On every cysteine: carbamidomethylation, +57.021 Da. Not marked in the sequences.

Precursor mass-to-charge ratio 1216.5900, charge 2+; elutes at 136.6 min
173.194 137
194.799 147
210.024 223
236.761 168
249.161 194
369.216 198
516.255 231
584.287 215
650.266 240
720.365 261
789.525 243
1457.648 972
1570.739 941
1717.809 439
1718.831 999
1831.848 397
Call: SLGCALLFISYDDEKGPEVYR
Probability correct: 0.60
Matched peaks: 584.287 (b6-H2O) | 720.365 (y6) | 1457.648 (y12) | 1570.739 (y13) | 1717.809 (y14)

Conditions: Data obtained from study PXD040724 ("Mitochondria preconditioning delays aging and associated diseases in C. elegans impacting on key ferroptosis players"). Organism(s): Caenorhabditis elegans. Sample conditions: material: whole worms; extract: tryptic digest of worm lysate. Proteolysis was carried out with trypsin. Acquisition instrument: Q Exactive.